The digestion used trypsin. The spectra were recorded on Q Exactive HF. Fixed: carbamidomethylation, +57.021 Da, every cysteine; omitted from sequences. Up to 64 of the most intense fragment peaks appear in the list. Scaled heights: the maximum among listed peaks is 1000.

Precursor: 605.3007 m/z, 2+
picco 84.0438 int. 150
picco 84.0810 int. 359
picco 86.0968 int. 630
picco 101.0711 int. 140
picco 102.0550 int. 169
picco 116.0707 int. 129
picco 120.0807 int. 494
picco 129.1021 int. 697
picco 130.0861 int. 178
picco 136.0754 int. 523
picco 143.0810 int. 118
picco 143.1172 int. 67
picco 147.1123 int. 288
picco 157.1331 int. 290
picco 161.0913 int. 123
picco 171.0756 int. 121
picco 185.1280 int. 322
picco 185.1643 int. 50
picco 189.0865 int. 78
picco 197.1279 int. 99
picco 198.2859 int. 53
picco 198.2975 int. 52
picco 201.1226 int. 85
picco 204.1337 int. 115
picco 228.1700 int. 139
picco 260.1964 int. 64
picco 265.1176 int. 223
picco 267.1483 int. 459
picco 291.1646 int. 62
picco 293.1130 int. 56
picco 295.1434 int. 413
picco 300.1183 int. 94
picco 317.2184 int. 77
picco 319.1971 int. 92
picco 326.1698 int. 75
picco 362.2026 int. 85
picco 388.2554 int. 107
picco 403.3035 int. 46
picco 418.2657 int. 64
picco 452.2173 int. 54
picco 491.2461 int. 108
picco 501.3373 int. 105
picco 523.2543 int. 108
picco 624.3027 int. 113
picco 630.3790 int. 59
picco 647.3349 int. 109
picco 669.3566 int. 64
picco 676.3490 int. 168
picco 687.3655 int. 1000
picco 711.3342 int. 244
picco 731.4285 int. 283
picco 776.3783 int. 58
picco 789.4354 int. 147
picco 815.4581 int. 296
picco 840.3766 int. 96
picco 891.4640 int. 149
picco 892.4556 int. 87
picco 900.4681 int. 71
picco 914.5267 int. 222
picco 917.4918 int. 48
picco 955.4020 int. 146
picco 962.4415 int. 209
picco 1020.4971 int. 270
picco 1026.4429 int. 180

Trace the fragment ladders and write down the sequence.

Given a precursor m/z of 605.3007 and a charge of 2+, the neutral mass equals 1208.587 Da.

y ladder, starting at 19.018 for water plus a proton, read from the C-terminus:
y1 147.1123: +128.0945 = K
y3 319.1971: +172.0848 = a gap (could be A + T, in either order)
y4 418.2657: +99.0686 = V
y6 676.3490: +258.0833 = tentatively E + E
y7 789.4354: +113.0864 = L/I
y8 917.4918: +128.0564 = Q
Subtract the last y ion from the whole peptide (MH+): 292.10 = a gap (could be E + Y, in either order)

Reading, N- to C-terminus: <292.10>QL<258.0833>V<172.0848>K (unresolved stretches are given as masses). Read L as L or I.

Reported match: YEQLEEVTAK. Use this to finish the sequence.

YE weighs 292.106, for the gap of 292.10.
EE weighs 258.085, for the gap of 258.0833.
TA weighs 172.085, for the gap of 172.0848.
The peptide's calculated mass is 1208.592 Da.

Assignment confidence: 95%
Identified fragments: imm(E-H2O) (84.0438); imm(K-NH3) (84.0810); imm(L/I) (86.0968); imm(Q) (101.0711); imm(E) (102.0550); y_1-H2O (129.1021); y_1-NH3 (130.0861); imm(Y) (136.0754); y_1 (147.1123); y_2-NH3 (201.1226); a_2 (265.1176); b_2 (293.1130); y_3 (319.1971); y_4 (418.2657); y_6 (676.3490); y_7 (789.4354); y_8-NH3 (900.4681); y_8 (917.4918)
Probable second peptide in the scan: STECTELAGIK/2 at m/z 604.80, with b_2 (189.0865); y_2 (260.1964); y_3 (317.2184); y_4 (388.2554); y_5 (501.3373); y_6 (630.3790); y_7 (731.4285); y_8 (891.4640); y_9 (1020.4971)